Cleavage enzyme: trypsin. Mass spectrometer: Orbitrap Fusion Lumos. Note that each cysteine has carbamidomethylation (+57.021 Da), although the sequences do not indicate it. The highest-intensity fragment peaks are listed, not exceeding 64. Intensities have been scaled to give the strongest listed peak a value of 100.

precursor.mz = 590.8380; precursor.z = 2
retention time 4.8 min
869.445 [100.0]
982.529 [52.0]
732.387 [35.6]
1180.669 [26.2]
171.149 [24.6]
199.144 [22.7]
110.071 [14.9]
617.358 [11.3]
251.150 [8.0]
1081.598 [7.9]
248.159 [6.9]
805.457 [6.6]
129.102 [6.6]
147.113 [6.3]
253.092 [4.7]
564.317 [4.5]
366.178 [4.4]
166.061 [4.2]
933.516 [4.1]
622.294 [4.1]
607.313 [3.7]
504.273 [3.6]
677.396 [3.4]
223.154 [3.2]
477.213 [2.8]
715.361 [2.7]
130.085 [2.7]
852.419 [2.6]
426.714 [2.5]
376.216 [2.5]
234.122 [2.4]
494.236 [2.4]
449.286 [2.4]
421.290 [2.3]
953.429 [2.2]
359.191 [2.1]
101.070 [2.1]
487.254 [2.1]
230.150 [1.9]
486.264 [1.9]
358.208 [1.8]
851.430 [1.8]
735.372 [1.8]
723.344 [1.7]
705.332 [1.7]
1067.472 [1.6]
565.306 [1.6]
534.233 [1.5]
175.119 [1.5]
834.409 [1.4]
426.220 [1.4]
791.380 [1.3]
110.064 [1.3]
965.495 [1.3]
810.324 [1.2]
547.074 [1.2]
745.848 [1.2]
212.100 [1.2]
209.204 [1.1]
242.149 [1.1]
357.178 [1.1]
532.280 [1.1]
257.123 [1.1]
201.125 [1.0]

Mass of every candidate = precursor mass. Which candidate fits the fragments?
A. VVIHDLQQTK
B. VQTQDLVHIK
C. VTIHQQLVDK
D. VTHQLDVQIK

Best fit: A

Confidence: high
Peak assignments: 869.445 = y7, 982.529 = y8, 732.387 = y6, 1180.669 = precursor, 171.149 = a2, 199.144 = b2, 110.071 = imm(H), 617.358 = y5, 251.150 = int. IH, 1081.598 = y9, 248.159 = y2, 805.457 = b7, 129.102 = y1-H2O, 147.113 = y1, 253.092 = int. HD, 564.317 = b5, 366.178 = int. IHD, 933.516 = b8, 504.273 = y4, 677.396 = b6, 223.154 = int. IH-CO, 715.361 = y6-NH3, 130.085 = y1-NH3, 852.419 = y7-NH3, 426.714 = y7-NH3++, 376.216 = y3, 494.236 = int. HDLQ, 449.286 = b4, 421.290 = a4, 359.191 = y3-NH3, 101.070 = imm(Q), 487.254 = y4-NH3, 230.150 = y2-H2O, 486.264 = y4-H2O, 358.208 = y3-H2O, 851.430 = y7-H2O, 426.220 = y7-H2O++, 965.495 = y8-NH3, 242.149 = int. LQ, 357.178 = int. DLQ, 257.123 = int. QQ